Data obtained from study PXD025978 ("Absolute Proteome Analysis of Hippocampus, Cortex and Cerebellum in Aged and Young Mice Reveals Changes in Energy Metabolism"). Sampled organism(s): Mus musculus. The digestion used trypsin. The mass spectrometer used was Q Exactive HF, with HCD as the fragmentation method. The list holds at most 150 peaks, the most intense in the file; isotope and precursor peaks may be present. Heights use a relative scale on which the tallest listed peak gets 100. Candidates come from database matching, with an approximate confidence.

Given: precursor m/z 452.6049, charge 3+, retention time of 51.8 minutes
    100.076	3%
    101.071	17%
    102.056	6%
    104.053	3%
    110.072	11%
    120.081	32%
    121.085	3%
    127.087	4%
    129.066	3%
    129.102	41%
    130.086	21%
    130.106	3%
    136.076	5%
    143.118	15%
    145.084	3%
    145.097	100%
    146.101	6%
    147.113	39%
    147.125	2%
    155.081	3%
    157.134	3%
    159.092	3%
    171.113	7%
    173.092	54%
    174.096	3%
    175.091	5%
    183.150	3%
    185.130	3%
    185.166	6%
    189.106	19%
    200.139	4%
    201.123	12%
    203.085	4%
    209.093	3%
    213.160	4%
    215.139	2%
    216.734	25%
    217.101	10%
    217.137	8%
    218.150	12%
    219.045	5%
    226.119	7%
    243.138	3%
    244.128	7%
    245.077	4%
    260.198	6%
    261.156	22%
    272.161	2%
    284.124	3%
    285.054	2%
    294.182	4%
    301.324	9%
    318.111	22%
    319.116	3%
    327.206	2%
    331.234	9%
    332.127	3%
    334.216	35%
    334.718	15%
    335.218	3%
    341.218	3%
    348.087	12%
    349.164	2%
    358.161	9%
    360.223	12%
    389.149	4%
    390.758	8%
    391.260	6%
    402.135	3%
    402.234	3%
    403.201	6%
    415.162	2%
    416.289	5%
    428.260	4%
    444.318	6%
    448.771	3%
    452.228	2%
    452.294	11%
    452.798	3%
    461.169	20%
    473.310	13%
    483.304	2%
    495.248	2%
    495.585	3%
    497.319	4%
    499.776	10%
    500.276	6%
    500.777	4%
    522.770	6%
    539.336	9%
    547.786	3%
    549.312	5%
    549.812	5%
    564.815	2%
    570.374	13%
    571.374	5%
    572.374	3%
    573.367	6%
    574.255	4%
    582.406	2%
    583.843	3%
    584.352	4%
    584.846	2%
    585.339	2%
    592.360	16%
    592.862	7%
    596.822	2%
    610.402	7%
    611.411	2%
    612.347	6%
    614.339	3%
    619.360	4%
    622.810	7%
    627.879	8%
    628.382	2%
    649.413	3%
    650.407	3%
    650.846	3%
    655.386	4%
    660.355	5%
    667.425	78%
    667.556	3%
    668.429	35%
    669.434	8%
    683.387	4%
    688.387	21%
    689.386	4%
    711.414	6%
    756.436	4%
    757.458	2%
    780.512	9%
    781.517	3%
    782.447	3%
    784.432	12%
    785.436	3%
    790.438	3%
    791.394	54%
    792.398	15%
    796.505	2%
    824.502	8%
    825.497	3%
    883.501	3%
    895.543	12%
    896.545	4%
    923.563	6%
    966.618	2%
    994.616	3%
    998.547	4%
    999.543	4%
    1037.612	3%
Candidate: TAVRLNEVIVNK - 0.99
Mods: none
Formula: C59H106N18O18
Calculated mass: 1354.7932 Da
Precursor mass error: -0.3 ppm
Share of listed intensity explained: 31%
Protein match: Solute carrier family 12 member 5 (Slc12a5, Q91V14)
Protein positions: 1074-1085
Precursor neutral mass: 1354.793 Da
Fragment matches: 147.113 is y1 | 261.156 is y2 | 360.223 is y3 | 473.310 is y4 | 592.360 is y10^2 | 627.879 is y11^2 | 173.092 is b2 | 272.161 is b3 | 428.260 is b4 | 655.386 is b6 | 784.432 is b7 | 883.501 is b8 | 129.102 is y1-H2O | 130.086 is y1-NH3 | 244.128 is y2-NH3 | 583.843 is y10-NH3^2 | 619.360 is y11-NH3^2 | 155.081 is b2-H2O | 145.097 is a2 | 756.436 is a7 | 483.304 is internal VRLN | 102.056 is E immonium | 130.106 is y1-H2O 13C | 146.101 is a2 13C | 174.096 is b2 13C | 592.862 is y10^2 13C | 628.382 is y11^2 13C | 785.436 is b7 13C